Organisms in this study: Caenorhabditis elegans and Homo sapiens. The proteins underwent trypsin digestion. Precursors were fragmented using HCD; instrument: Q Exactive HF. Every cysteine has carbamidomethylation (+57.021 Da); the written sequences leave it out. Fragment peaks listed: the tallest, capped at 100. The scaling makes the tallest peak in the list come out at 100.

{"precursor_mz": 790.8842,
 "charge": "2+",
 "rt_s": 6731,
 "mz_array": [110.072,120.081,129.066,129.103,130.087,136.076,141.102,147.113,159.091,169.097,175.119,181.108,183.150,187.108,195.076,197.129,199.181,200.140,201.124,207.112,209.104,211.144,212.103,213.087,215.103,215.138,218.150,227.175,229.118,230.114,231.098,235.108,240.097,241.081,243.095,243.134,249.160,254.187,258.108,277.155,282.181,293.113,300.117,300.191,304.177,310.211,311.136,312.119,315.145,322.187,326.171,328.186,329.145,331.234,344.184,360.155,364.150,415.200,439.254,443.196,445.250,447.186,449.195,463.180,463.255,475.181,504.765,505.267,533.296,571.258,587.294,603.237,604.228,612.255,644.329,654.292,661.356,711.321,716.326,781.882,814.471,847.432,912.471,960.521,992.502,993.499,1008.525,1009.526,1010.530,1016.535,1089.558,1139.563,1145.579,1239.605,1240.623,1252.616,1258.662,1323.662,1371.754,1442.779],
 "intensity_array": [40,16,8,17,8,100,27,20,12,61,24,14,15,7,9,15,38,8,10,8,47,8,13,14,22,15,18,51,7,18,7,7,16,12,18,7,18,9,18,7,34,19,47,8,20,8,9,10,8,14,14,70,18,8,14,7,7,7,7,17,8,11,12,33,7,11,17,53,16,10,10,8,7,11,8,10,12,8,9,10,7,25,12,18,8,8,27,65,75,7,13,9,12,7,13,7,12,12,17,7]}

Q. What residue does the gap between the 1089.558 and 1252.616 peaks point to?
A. Observed difference: 163.058. Matching residue: tyrosine (Y). Residue mass: 163.063.

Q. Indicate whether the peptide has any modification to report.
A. No, none to report.

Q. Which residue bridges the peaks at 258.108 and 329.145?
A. Measured gap 71.037 versus residue mass 71.037: a match to alanine (A).

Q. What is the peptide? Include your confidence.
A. QEAYELWQSDIAK
Match probability: 99%

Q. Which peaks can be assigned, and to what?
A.
147.11 → y(1)+
218.15 → y(2)+
331.23 → y(3)+
533.30 → y(5)+
661.36 → y(6)+
847.43 → y(7)+
960.52 → y(8)+
1089.56 → y(9)+
1252.62 → y(10)+
1323.66 → y(11)+
258.11 → b(2)+
329.15 → b(3)+
129.10 → y(1)-H2O+
130.09 → y(1)-NH3+
200.14 → y(2)-H2O+
201.12 → y(2)-NH3+
644.33 → y(6)-NH3+
240.10 → b(2)-H2O+
241.08 → b(2)-NH3+
311.14 → b(3)-H2O+
312.12 → b(3)-NH3+
475.18 → b(4)-NH3+
603.24 → b(5)-H2O+
604.23 → b(5)-NH3+
716.33 → b(6)-H2O+
230.11 → a(2)+
781.88 → precursor-H2O++
364.15 → internal EAY
136.08 → Y immonium
159.09 → W immonium
Likely also present: HALLESDINIIGER, 2+, precursor 790.43. Ions: y(1)+ 175.12, b(2)+ 209.10, b(3)+ 322.19, b(9)+ 993.50, y(9)+ 1016.54, y(10)+ 1145.58, y(11)+ 1258.66, y(12)+ 1371.75, y(13)+ 1442.78